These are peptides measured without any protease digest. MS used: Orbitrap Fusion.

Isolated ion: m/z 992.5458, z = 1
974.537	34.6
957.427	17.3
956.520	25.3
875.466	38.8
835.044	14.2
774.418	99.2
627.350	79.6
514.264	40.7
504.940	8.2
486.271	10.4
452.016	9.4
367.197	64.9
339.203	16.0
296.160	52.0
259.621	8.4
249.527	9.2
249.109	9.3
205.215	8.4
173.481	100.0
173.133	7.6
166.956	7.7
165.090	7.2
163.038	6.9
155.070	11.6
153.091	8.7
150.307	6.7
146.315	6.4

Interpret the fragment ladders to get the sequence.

The neutral mass of the precursor (m/z 992.5458, 1+) is 991.539 Da.

For the b series, read from the N-terminus and start from a proton (1.007):
b? 296.160: +295.153 = an open gap
b? 367.197: +71.037 = A
b? 514.264: +147.067 = F
b? 627.350: +113.086 = L/I
b? 774.418: +147.068 = F
b? 875.466: +101.048 = T
From the last b ion up to MH+ less water: 99.07 = V

These singly charged ions give only part of the sequence: (295.153 Da)AFLFTV. Mass does not tell L from I, so L stands for either.

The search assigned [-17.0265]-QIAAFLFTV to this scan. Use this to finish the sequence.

295.153: [-17.0265]-QIA, 295.153 by calculation
Whole peptide: calculated 991.538 Da, measured 991.539.

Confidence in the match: 99%
Ions assigned: 296.16 b(3), 339.20 a(4), 367.20 b(4), 486.27 a(5), 514.26 b(5), 627.35 b(6), 774.42 b(7), 875.47 b(8), 974.54 parent-H2O